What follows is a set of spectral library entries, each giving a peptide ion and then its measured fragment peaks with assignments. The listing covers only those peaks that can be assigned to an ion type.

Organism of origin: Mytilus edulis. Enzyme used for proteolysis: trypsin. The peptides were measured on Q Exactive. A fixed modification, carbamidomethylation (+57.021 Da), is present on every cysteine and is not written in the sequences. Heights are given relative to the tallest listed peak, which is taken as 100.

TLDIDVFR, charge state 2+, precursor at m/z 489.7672
72.081 <7> [imm V]  74.060 <9> [a1]  86.097 <43> [imm L/I]
112.087 <1> [imm R-NH3]  120.080 <7> [imm F]  158.092 <1> [y1-NH3]
175.119 <12> [y1]  187.144 <100> [a2]  201.123 <7> [int LD-CO]
215.138 <16> [b2]  229.117 <6> [int LD]  305.160 <5> [y2-NH3]
312.156 <2> [b3-H2O]  322.187 <4> [y2]  330.165 <8> [b3]
344.145 <9> [int DID]  421.255 <21> [y3]  443.216 <2> [int DIDV]
536.281 <14> [y4]  649.365 <19> [y5]  747.372 <2> [y6-NH3]
764.391 <57> [y6]  877.470 <2> [y7]
Match confidence: 99%